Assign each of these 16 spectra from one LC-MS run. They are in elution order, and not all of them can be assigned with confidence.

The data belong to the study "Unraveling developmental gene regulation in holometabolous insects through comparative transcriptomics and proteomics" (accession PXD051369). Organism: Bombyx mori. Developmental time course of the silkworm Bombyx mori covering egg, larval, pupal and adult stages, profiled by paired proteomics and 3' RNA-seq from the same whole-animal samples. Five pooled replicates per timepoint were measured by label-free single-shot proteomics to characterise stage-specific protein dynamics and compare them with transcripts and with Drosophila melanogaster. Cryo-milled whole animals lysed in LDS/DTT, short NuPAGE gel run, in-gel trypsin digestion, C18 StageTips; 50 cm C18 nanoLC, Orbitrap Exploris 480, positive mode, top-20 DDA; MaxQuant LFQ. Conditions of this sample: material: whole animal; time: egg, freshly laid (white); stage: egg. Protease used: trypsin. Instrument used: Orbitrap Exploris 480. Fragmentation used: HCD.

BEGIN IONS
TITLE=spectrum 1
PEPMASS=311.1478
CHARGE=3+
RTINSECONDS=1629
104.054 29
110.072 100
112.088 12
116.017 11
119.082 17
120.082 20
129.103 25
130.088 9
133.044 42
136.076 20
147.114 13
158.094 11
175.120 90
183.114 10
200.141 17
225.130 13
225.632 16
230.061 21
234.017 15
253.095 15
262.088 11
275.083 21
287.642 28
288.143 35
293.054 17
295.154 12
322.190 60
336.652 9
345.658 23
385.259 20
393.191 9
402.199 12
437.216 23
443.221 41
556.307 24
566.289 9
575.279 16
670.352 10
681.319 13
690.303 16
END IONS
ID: TC(cam)NLMHR
Probability correct: 99%
Fragment assignments:
m/z 104.05: imm M
m/z 110.07: imm H
m/z 112.09: imm R-NH3
m/z 133.04: imm C(cam)
m/z 158.09: y1-NH3
m/z 175.12: y1
m/z 262.09: b2
m/z 295.15: y2-NH3
m/z 443.22: y3
m/z 556.31: y4
m/z 670.35: y5

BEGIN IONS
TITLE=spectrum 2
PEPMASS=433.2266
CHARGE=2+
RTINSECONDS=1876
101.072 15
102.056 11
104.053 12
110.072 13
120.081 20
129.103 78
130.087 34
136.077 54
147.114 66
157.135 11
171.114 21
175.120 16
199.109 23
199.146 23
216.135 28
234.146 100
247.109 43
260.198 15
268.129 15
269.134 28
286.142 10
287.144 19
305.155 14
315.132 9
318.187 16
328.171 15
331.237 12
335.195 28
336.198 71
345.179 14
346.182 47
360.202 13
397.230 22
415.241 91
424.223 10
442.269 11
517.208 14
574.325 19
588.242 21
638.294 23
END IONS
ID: QYDQALK
Probability correct: 98%
Fragment assignments:
m/z 101.07: a1
m/z 129.10: y1-H2O
m/z 130.09: y1-NH3
m/z 136.08: imm Y
m/z 147.11: y1
m/z 260.20: y2
m/z 315.13: DQA internal
m/z 331.24: y3
m/z 424.22: precursor-H2O^2
m/z 442.27: y4-NH3
m/z 517.21: b4-H2O
m/z 574.33: y5
m/z 588.24: b5-H2O

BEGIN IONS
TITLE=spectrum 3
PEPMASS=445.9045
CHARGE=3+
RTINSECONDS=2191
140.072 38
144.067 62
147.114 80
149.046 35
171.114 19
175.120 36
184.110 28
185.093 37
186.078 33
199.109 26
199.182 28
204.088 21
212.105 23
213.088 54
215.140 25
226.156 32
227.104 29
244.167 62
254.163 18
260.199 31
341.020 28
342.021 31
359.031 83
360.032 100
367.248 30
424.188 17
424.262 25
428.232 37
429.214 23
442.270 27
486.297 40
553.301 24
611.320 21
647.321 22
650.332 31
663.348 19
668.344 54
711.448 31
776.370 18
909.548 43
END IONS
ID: RPLEDGPEPTPK
Probability correct: 99%
Fragment assignments:
m/z 147.11: y1
m/z 175.12: b3-H2O^2
m/z 226.16: y2-H2O
m/z 244.17: y2
m/z 254.16: b2
m/z 367.25: b3
m/z 424.26: y4-H2O
m/z 442.27: y4
m/z 553.30: y5-H2O
m/z 611.32: b5
m/z 650.33: b6-H2O
m/z 668.34: b6

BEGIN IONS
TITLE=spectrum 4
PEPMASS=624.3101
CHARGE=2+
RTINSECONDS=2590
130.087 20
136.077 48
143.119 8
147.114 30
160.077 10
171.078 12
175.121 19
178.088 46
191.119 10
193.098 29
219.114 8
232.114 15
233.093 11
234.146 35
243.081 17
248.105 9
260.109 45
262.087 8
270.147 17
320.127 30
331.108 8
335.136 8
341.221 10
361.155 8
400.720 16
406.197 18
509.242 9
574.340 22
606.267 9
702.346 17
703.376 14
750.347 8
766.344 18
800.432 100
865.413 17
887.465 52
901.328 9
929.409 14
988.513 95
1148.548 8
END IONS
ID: VC(cam)TSPEGLQTR
Probability correct: 99%
Fragment assignments:
m/z 175.12: y1
m/z 232.11: a2
m/z 260.11: b2
m/z 262.09: C(cam)T internal
m/z 361.16: b3
m/z 400.72: y7^2
m/z 574.34: y5
m/z 703.38: y6
m/z 800.43: y7
m/z 887.47: y8
m/z 988.51: y9
m/z 1148.55: y10

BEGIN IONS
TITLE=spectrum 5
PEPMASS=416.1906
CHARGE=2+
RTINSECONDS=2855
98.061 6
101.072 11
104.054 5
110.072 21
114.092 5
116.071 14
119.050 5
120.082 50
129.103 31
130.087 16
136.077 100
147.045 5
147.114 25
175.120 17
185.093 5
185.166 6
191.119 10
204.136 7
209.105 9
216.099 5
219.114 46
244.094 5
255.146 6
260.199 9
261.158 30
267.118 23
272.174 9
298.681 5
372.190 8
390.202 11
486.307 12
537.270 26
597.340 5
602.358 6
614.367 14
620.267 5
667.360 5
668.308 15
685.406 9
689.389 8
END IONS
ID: YMFEGGK
Probability correct: 99%
Fragment assignments:
m/z 104.05: imm M
m/z 120.08: imm F
m/z 129.10: y1-H2O
m/z 130.09: y1-NH3
m/z 136.08: imm Y
m/z 147.11: y1
m/z 204.14: y2
m/z 244.09: EGG internal
m/z 261.16: y3
m/z 267.12: a2
m/z 372.19: y4-H2O
m/z 390.20: y4
m/z 537.27: y5
m/z 668.31: y6

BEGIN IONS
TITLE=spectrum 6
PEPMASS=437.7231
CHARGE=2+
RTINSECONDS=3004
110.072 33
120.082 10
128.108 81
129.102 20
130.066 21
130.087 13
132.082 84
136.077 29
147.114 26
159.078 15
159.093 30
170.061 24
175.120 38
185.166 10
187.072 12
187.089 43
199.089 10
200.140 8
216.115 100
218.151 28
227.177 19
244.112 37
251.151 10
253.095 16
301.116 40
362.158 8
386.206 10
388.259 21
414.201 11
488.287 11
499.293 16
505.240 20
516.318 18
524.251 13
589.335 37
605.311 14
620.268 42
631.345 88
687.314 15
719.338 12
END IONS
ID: GWDQGLAK
Probability correct: 90%
Fragment assignments:
m/z 129.10: y1-H2O
m/z 130.09: y1-NH3
m/z 147.11: y1
m/z 159.09: imm W
m/z 200.14: y2-H2O
m/z 216.12: a2
m/z 218.15: y2
m/z 244.11: b2
m/z 301.12: DQG internal
m/z 388.26: y4
m/z 414.20: DQGL internal
m/z 499.29: y5-NH3
m/z 516.32: y5
m/z 631.35: y6

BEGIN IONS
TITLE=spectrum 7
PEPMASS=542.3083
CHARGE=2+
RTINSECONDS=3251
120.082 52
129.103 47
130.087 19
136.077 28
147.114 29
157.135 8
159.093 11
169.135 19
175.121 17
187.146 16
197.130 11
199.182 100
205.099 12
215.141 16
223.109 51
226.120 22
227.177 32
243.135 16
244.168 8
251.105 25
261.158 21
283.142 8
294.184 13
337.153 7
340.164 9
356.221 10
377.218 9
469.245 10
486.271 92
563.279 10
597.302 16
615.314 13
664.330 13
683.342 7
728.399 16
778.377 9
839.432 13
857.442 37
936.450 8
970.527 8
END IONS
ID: IIEIEPQNK
Probability correct: 99%
Fragment assignments:
m/z 129.10: y1-H2O
m/z 130.09: y1-NH3
m/z 147.11: y1
m/z 199.18: a2
m/z 215.14: IE-CO internal
m/z 226.12: PQ internal
m/z 227.18: b2
m/z 243.14: IE internal
m/z 261.16: y2
m/z 340.16: PQN internal
m/z 356.22: b3
m/z 469.25: y4-NH3
m/z 486.27: y4
m/z 597.30: y5-H2O
m/z 615.31: y5
m/z 728.40: y6
m/z 839.43: y7-H2O
m/z 857.44: y7
m/z 970.53: y8

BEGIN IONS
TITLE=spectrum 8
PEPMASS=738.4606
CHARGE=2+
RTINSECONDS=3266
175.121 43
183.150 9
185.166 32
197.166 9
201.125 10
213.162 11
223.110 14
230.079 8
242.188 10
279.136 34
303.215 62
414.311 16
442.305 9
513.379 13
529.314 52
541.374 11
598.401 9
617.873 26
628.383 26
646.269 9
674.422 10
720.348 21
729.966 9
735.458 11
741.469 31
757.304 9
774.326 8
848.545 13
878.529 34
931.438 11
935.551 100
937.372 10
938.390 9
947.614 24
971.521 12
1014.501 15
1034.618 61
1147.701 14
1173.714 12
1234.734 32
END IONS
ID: KLSIVGHLVPEKR
Probability correct: 99%
Fragment assignments:
m/z 175.12: y1
m/z 185.17: IV-CO internal
m/z 201.13: LS internal
m/z 213.16: IV internal
m/z 242.19: b2
m/z 303.22: y2
m/z 414.31: a4
m/z 442.31: b4
m/z 513.38: a5
m/z 529.31: y4
m/z 541.37: b5
m/z 598.40: b6
m/z 617.87: y11^2
m/z 628.38: y5
m/z 674.42: y12^2
m/z 735.46: b7
m/z 741.47: y6
m/z 848.55: b8
m/z 878.53: y7
m/z 935.55: y8
m/z 947.61: b9
m/z 1034.62: y9
m/z 1147.70: y10
m/z 1173.71: b11
m/z 1234.73: y11

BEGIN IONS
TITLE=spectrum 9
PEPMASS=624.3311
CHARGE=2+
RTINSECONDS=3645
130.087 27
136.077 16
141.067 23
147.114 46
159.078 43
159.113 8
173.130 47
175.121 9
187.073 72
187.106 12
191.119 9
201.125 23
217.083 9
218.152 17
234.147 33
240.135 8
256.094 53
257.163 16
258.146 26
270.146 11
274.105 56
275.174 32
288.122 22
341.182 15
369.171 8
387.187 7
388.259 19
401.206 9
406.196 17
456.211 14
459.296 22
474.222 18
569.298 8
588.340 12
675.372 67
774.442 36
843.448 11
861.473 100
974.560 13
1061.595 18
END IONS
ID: GESLSVSEAIQK
Probability correct: 99%
Fragment assignments:
m/z 130.09: y1-NH3
m/z 147.11: y1
m/z 159.08: a2
m/z 173.13: SL-CO internal
m/z 187.07: b2
m/z 201.13: SL internal
m/z 217.08: ES internal
m/z 256.09: b3-H2O
m/z 257.16: y2-H2O
m/z 258.15: y2-NH3
m/z 274.11: b3
m/z 275.17: y2
m/z 288.12: SEA internal
m/z 387.19: b4
m/z 388.26: y3
m/z 401.21: SEAI internal
m/z 456.21: b5-H2O
m/z 459.30: y4
m/z 474.22: b5
m/z 588.34: y5
m/z 675.37: y6
m/z 774.44: y7
m/z 861.47: y8
m/z 974.56: y9
m/z 1061.60: y10

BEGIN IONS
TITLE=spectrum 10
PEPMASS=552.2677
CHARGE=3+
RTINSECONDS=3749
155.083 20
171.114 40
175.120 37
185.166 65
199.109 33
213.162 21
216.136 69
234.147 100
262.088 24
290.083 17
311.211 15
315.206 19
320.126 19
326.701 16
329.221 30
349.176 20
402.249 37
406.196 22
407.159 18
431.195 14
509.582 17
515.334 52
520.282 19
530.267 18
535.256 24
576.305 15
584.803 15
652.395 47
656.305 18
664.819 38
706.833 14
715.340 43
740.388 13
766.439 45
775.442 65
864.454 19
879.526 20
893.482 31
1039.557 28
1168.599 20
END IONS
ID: AGPTC(cam)EC(cam)LNHLNLR
Probability correct: 99%
Fragment assignments:
m/z 175.12: y1
m/z 326.70: y5^2
m/z 402.25: y3
m/z 509.58: y12^3
m/z 515.33: y4
m/z 520.28: y8^2
m/z 584.80: y9^2
m/z 652.40: y5
m/z 656.31: y10-NH3^2
m/z 664.82: y10^2
m/z 706.83: y11-NH3^2
m/z 715.34: y11^2
m/z 766.44: y6
m/z 879.53: y7
m/z 1039.56: y8
m/z 1168.60: y9

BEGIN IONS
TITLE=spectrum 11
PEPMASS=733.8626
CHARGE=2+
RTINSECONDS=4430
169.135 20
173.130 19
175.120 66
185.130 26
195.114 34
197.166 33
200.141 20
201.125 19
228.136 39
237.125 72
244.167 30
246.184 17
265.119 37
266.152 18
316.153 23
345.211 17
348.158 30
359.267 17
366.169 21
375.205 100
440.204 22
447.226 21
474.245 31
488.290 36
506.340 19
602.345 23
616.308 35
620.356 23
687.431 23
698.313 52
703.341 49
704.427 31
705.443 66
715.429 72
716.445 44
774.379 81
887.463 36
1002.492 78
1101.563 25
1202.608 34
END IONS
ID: TYTVDIASPSGEAR
Probability correct: 99%
Fragment assignments:
m/z 173.13: TV-CO internal
m/z 175.12: y1
m/z 185.13: IA internal
m/z 201.13: TV internal
m/z 237.13: a2
m/z 265.12: b2
m/z 316.15: TVD internal
m/z 348.16: b3-H2O
m/z 366.17: b3
m/z 375.21: y3
m/z 447.23: b4-H2O
m/z 616.31: y6
m/z 703.34: y7
m/z 774.38: y8
m/z 887.46: y9
m/z 1002.49: y10
m/z 1101.56: y11
m/z 1202.61: y12

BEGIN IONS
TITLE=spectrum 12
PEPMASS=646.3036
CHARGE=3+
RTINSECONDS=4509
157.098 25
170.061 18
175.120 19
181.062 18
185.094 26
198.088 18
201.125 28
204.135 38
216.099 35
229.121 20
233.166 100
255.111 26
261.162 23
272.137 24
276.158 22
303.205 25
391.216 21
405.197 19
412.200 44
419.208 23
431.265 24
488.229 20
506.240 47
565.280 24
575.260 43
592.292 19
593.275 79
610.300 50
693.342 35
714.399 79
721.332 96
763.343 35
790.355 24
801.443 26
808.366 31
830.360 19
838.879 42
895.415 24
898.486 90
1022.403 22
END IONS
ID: FLNEFDRDMNHLEEK
Probability correct: 90%
Fragment assignments:
m/z 233.17: a2
m/z 261.16: b2
m/z 276.16: y2
m/z 405.20: y3
m/z 830.36: y13-NH3^2
m/z 838.88: y13^2
m/z 895.42: y14^2

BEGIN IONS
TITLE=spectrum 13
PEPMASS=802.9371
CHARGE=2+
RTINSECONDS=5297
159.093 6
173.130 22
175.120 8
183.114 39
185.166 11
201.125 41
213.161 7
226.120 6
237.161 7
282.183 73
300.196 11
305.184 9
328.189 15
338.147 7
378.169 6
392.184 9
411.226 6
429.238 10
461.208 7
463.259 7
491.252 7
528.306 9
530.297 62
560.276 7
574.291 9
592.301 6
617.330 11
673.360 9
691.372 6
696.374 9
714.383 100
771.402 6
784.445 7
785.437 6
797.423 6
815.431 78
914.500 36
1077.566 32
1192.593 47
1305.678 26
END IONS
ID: VTVLDYVTPSPQGTK
Probability correct: 99%
Fragment assignments:
m/z 173.13: a2
m/z 183.11: b2-H2O
m/z 185.17: VL-CO internal
m/z 201.13: b2
m/z 213.16: VL internal
m/z 226.12: PQ internal
m/z 282.18: b3-H2O
m/z 300.20: b3
m/z 305.18: y3
m/z 328.19: VLD internal
m/z 378.17: DYV internal
m/z 392.18: LDY internal
m/z 429.24: TVLD internal
m/z 491.25: VLDY internal
m/z 528.31: b5
m/z 530.30: y5
m/z 617.33: y6
m/z 673.36: b6-H2O
m/z 691.37: b6
m/z 696.37: y7-H2O
m/z 714.38: y7
m/z 797.42: y8-H2O
m/z 815.43: y8
m/z 914.50: y9
m/z 1077.57: y10
m/z 1192.59: y11
m/z 1305.68: y12

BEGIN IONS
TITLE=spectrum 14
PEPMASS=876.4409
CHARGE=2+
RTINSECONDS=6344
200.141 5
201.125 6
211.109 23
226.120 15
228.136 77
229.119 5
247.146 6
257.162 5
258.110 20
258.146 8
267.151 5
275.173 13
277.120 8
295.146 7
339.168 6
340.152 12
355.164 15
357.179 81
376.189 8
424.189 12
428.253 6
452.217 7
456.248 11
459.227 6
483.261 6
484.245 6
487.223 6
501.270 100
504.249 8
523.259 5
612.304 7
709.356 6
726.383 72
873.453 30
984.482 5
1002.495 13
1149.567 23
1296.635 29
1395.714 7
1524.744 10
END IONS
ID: VQEVFFEFPQPEQK
Probability correct: 99%
Fragment assignments:
m/z 200.14: a2
m/z 201.13: EV-CO internal
m/z 211.11: b2-NH3
m/z 226.12: PQ internal
m/z 228.14: b2
m/z 229.12: EV internal
m/z 247.15: VF internal
m/z 257.16: y2-H2O
m/z 258.11: QE internal
m/z 258.15: y2-NH3
m/z 267.15: FF-CO internal
m/z 275.17: y2
m/z 277.12: FE internal
m/z 295.15: FF internal
m/z 339.17: b3-H2O
m/z 340.15: b3-NH3
m/z 355.16: QPE internal
m/z 357.18: b3
m/z 376.19: EVF internal
m/z 424.19: FFE internal
m/z 428.25: a4
m/z 452.22: PQPE internal
m/z 456.25: b4
m/z 483.26: y4-H2O
m/z 484.25: y4-NH3
m/z 501.27: y4
m/z 504.25: QEVF internal
m/z 523.26: EVFF internal
m/z 612.30: y5-NH3
m/z 709.36: y6-NH3
m/z 726.38: y6
m/z 873.45: y7
m/z 984.48: y8-H2O
m/z 1002.50: y8
m/z 1149.57: y9
m/z 1296.64: y10
m/z 1395.71: y11
m/z 1524.74: y12

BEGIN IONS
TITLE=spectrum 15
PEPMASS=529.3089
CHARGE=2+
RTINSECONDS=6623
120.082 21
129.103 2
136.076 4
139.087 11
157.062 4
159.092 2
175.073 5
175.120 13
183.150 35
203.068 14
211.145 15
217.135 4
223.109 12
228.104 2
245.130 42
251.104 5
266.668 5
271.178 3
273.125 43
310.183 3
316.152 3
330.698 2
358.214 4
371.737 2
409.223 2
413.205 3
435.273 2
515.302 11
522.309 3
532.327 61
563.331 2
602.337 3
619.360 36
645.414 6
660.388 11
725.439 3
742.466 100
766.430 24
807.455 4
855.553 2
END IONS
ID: SDIPIPFLR
Probability correct: 99%
Fragment assignments:
m/z 120.08: imm F
m/z 175.07: a2
m/z 175.12: y1
m/z 183.15: IP-CO internal
m/z 203.07: b2
m/z 211.15: IP internal
m/z 217.14: PF-CO internal
m/z 245.13: PF internal
m/z 266.67: y4^2
m/z 271.18: y2-NH3
m/z 316.15: b3
m/z 358.21: IPF internal
m/z 371.74: y6^2
m/z 413.21: b4
m/z 435.27: y3
m/z 515.30: y4-NH3
m/z 532.33: y4
m/z 645.41: y5
m/z 725.44: y6-NH3
m/z 742.47: y6
m/z 855.55: y7

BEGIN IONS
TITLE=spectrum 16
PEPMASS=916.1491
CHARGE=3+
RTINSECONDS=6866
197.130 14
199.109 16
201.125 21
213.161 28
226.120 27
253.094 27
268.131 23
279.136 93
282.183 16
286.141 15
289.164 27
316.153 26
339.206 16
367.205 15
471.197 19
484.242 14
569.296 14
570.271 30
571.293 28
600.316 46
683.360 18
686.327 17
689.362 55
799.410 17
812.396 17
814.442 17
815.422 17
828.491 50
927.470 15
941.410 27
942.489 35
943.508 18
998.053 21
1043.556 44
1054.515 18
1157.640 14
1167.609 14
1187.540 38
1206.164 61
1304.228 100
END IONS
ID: EVSSVIVFLASDAASNITGATLPVDGGR
Probability correct: 60%
Fragment assignments:
m/z 201.13: a2
m/z 289.16: y3
m/z 316.15: b3
m/z 484.24: b5-H2O
m/z 600.32: y6
m/z 814.44: y8
m/z 1043.56: y11